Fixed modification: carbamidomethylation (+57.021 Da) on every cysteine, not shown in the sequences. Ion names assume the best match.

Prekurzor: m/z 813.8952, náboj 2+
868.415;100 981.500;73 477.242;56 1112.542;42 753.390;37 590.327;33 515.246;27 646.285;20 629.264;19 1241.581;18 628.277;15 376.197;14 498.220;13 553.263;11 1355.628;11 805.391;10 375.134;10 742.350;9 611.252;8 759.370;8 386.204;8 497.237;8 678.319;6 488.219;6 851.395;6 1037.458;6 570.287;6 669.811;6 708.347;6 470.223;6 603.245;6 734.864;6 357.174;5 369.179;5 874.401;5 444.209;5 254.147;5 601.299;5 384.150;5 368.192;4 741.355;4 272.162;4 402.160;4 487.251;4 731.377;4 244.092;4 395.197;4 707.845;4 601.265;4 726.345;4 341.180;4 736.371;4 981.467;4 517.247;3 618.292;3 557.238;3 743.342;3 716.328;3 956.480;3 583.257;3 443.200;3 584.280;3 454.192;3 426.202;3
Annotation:
* 376.197 = y(3) +SNR
* 477.242 = y(4) +T
* 590.327 = y(5) +I
* 753.390 = y(6) +Y
* 868.415 = y(7) +D
* 981.500 = y(8) +I
* 646.285 = b(6)
* 759.370 = b(7) +I
* 874.401 = b(8) +D
* 1037.458 = b(9) +Y
* 736.371 = y(6)-NH3
* 851.395 = y(7)-NH3
* 426.202 = y(7)-NH3++
* 628.277 = b(6)-H2O
* 629.264 = b(6)-NH3
* 741.355 = b(7)-H2O
* 742.350 = b(7)-NH3
* 618.292 = a(6)
* 731.377 = a(7)
* 244.092 = int NE
* 357.174 = int LNE
Likeliest peptide: AALNEM(+15.99)IDYITSNR
How sure: probable
Close rivals: none in contention
Mods: oxidation on M6 | Chemical formula: C68H111N19O25S | Theoretical neutral mass: 1625.7719 Da | Precursor error: +2.4 ppm | Explained intensity: 58% | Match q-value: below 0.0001 | Order not shown by the fragments: A1-M6, S12-R14

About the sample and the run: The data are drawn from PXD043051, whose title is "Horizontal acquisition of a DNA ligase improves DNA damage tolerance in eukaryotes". Sampled organism(s): Adineta vaga. Conditions of this sample: material: whole animal soluble protein extract. The sample was digested using trypsin. Tandem mass spectra were obtained on timsTOF Pro.